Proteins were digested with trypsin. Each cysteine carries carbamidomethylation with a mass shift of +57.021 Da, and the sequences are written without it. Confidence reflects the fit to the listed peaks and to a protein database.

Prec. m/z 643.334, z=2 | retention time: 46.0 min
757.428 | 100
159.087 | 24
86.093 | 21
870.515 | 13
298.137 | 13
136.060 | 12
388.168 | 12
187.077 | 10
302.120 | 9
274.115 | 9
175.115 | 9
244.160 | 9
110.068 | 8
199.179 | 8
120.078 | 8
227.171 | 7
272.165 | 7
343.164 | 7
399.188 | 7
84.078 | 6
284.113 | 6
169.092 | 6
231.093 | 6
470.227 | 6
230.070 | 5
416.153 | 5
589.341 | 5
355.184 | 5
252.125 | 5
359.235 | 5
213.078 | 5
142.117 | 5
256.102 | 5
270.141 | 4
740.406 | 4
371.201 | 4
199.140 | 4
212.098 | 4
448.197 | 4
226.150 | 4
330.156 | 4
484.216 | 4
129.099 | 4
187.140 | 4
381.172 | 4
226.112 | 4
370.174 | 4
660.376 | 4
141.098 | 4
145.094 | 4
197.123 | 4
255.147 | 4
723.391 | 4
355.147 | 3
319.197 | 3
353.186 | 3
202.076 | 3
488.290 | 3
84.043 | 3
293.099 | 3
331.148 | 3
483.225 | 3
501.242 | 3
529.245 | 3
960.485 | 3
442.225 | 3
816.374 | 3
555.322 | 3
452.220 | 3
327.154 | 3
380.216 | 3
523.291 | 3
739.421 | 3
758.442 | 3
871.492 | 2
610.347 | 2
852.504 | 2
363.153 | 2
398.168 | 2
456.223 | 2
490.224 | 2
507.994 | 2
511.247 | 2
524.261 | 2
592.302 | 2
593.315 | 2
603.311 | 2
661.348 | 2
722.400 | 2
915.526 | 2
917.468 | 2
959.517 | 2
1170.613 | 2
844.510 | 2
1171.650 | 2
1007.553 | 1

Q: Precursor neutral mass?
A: Neutral mass: 1284.653 Da; formula: (m/z − 1.00728) × 2.

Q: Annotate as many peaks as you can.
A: 175.12: y1 +R | 359.24: y3 +AL | 488.29: y4 +E | 589.34: y5 +T | 660.38: y6 +A | 757.43: y7 +P | 870.52: y8 +L | 1171.65: y10 +DW | 230.07: b3 +GGD | 416.15: b4 +W | 529.25: b5 +L | 739.42: y7-H2O | 740.41: y7-NH3 | 852.50: y8-H2O | 511.25: b5-H2O | 202.08: a3 | 388.17: a4 | 399.19: internal PATE | 470.23: internal PATEA | 84.04: imm E-H2O | 758.44: y7 13C

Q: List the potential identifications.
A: {"GGDWLPATEALR": "99%"}
Another precursor seems to contribute: LTADQTQYHFLSGFTAK, 3+, precursor 643.33. Ions: 319.20: y3 | 523.29: y5 | 1007.55: y9 | 1170.61: y10